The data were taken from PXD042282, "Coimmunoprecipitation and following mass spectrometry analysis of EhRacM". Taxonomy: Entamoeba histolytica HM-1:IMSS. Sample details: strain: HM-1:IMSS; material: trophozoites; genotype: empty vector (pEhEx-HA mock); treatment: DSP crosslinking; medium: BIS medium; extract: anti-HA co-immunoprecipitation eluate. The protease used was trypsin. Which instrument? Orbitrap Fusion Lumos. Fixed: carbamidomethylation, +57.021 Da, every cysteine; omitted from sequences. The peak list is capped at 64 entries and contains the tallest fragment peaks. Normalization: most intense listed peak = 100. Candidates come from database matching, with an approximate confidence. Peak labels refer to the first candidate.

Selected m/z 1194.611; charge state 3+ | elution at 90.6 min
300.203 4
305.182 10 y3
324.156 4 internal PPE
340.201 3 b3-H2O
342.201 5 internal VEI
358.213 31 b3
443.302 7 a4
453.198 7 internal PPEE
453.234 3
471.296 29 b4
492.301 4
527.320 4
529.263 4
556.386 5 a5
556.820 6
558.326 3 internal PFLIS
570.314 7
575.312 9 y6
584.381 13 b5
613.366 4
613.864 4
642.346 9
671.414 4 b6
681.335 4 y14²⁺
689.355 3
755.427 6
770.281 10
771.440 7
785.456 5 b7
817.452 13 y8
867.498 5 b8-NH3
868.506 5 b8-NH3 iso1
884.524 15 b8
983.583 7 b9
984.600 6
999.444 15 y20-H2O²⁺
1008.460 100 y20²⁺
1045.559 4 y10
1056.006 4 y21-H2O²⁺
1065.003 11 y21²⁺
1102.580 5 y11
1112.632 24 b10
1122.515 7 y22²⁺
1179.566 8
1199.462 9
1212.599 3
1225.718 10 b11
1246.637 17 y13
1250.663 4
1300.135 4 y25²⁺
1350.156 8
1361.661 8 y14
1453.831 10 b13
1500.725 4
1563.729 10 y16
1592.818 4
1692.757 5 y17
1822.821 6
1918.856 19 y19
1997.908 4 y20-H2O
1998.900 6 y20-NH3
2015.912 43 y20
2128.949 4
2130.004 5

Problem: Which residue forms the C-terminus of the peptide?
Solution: Lysine, written K.

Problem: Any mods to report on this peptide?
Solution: None.

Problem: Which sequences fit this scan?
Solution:
* LPFLISNVVEILDLPPEESDDGSGLDNKGNVGTK [very strong]

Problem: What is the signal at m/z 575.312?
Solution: The identity of the m/z 575.312 peak is y6: the last 6 residues (GNVGTK), charge 1+.

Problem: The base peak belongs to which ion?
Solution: The ion at m/z 1008.460 is y20²⁺, corresponding to the last 20 residues (PPEESDDGSGLDNKGNVGTK), charge 2+.